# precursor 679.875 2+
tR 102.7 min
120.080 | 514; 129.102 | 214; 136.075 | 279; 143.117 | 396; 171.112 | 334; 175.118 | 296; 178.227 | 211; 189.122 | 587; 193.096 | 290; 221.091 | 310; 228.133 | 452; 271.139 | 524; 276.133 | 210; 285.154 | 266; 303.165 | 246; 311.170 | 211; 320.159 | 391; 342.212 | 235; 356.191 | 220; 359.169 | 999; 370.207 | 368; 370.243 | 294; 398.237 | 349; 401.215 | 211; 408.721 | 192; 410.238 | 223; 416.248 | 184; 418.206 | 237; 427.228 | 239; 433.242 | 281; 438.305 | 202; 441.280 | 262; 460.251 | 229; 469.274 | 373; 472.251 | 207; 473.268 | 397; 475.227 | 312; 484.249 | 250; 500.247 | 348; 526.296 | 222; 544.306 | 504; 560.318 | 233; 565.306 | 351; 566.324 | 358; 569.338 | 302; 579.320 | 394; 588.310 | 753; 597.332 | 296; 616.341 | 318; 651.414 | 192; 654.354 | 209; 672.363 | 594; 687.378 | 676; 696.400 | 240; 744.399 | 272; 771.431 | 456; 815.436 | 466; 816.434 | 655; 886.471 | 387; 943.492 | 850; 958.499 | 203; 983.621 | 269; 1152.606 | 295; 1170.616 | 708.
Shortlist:
* AAQFGLVGAAGLGGLG (99%)
Mods: none; Theoretical neutral mass: 1357.7354 Da; Bond coverage: 11 of 15; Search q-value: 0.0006; Protein: Elastin (ELN, P15502); Cleavage: one end was not made by the enzyme; Stretches of unproven order: A1-Q3, L15-G16
Assignments:
120.080 | 514 <imm F>; 129.102 | 214 <n/a>; 136.075 | 279 <n/a>; 143.117 | 396 <n/a>; 171.112 | 334 <y2-18>; 175.118 | 296 <n/a>; 178.227 | 211 <n/a>; 189.122 | 587 <y2>; 193.096 | 290 <n/a>; 221.091 | 310 <n/a>; 228.133 | 452 <y3-18>; 271.139 | 524 <b3>; 276.133 | 210 <n/a>; 285.154 | 266 <y4-18>; 303.165 | 246 <y4>; 311.170 | 211 <n/a>; 320.159 | 391 <n/a>; 342.212 | 235 <n/a>; 356.191 | 220 <n/a>; 359.169 | 999 <n/a>; 370.207 | 368 <n/a>; 370.243 | 294 <n/a>; 398.237 | 349 <n/a>; 401.215 | 211 <n/a>; 408.721 | 192 <n/a>; 410.238 | 223 <n/a>; 416.248 | 184 <y5>; 418.206 | 237 <b4>; 427.228 | 239 <n/a>; 433.242 | 281 <n/a>; 438.305 | 202 <n/a>; 441.280 | 262 <n/a>; 460.251 | 229 <n/a>; 469.274 | 373 <n/a>; 472.251 | 207 <n/a>; 473.268 | 397 <y6>; 475.227 | 312 <b5>; 484.249 | 250 <n/a>; 500.247 | 348 <n/a>; 526.296 | 222 <n/a>; 544.306 | 504 <y7>; 560.318 | 233 <a6>; 565.306 | 351 <n/a>; 566.324 | 358 <n/a>; 569.338 | 302 <n/a>; 579.320 | 394 <n/a>; 588.310 | 753 <b6>; 597.332 | 296 <n/a>; 616.341 | 318 <n/a>; 651.414 | 192 <n/a>; 654.354 | 209 <n/a>; 672.363 | 594 <y9>; 687.378 | 676 <b7>; 696.400 | 240 <n/a>; 744.399 | 272 <b8>; 771.431 | 456 <y10>; 815.436 | 466 <b9>; 816.434 | 655 <n/a>; 886.471 | 387 <b10>; 943.492 | 850 <b11>; 958.499 | 203 <n/a>; 983.621 | 269 <n/a>; 1152.606 | 295 <b14-18>; 1170.616 | 708 <b14>.

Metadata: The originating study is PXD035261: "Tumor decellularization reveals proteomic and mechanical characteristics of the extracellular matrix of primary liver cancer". Species: Homo sapiens. The study characterizes the extracellular matrix of primary liver cancers (hepatocellular carcinoma and cholangiocarcinoma) by decellularizing tumor and adjacent liver tissue and profiling the matrix proteome, alongside mechanical testing. Tumor and adjacent non-tumor matrix scaffolds from patients were analyzed by label-free proteomics, some with repeat injections. The proteins underwent trypsin digestion. Setup: Orbitrap Fusion Lumos, HCD.